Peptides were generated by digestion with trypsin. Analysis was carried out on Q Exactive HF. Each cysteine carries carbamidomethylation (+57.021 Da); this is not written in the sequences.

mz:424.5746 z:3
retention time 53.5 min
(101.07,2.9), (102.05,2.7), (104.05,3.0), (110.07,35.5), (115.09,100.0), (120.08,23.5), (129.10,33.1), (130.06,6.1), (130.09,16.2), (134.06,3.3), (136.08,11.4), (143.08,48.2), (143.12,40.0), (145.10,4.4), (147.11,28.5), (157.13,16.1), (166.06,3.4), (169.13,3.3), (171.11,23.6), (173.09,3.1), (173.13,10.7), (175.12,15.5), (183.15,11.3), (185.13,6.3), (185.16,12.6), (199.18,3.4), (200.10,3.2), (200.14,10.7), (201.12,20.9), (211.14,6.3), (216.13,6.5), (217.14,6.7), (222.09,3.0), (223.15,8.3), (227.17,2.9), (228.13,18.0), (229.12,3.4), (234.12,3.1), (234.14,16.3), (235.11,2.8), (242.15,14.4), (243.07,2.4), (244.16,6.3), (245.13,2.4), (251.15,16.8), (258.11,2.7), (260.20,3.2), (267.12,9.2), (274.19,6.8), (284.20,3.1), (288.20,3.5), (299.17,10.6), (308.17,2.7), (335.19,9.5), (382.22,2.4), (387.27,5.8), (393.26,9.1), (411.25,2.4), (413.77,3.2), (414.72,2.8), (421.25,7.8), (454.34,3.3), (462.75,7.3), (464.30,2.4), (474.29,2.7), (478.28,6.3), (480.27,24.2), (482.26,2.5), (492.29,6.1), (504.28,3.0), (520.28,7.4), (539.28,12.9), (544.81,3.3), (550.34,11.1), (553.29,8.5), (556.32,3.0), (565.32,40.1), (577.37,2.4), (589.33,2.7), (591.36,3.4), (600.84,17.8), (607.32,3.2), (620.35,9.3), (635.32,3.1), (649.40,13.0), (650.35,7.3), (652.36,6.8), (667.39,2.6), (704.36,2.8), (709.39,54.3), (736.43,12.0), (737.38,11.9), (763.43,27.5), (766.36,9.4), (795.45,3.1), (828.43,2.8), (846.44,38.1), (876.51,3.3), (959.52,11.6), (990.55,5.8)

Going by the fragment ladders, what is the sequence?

The precursor sits at m/z 424.5746 with charge 3+, so the neutral mass is 1270.702 Da.

The y series is read from the C-terminus and starts from water plus a proton (19.018):
y1 147.11: +128.09 = K
y2 234.14: +87.03 = S
y3 335.19: +101.05 = T
y4 482.26: +147.07 = F
y5 539.28: +57.02 = G
y6 652.36: +113.08 = L/I
y7 709.39: +57.03 = G
y8 846.44: +137.05 = H
y9 959.52: +113.08 = L/I
How far from the last y ion to MH+? 312.19 = possibly R + R

b ions in order from the N-terminus, measured from a proton (1.007):
b2 143.08: +142.07 = possibly A + A
b3 200.10: +57.02 = G
b 620.35: +420.25 = residues not identified by this step

Given the precursor mass, the b ion at 200.10 and the y ion at 959.52 break bonds that are 113.10 apart: L/I

Sequence with mass gaps: [142.07]GLLHGLGFTSK. I and L are not distinguished.

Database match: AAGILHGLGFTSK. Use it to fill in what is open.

Gap 142.07 -> AA (142.074)
The peptide's calculated mass is 1270.703 Da.

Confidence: confident, 99%
Interpreted peaks: 147.11 = y1, 234.14 = y2, 335.19 = y3, 482.26 = y4, 539.28 = y5, 652.36 = y6, 709.39 = y7, 846.44 = y8, 959.52 = y9, 480.27 = y9²⁺, 565.32 = y11²⁺, 600.84 = y12²⁺, 143.08 = b2, 200.10 = b3, 620.35 = b7, 129.10 = y1-H2O, 130.09 = y1-NH3, 216.13 = y2-H2O, 828.43 = y8-H2O, 414.72 = y8-H2O²⁺, 556.32 = y11-H2O²⁺, 115.09 = a2, 199.18 = IL-CO internal, 223.15 = LH-CO internal, 227.17 = IL internal, 228.13 = GLG internal, 242.15 = AGI internal, 251.15 = LH internal, 308.17 = LHG internal, 421.25 = GILH internal, 110.07 = imm. H, 120.08 = imm. F
Probably co-isolated: VAINLPIYKDK [z=3] - 171.11 = b2, 284.20 = b3, 553.29 = y4, 763.43 = y6, 876.51 = y7, 990.55 = y8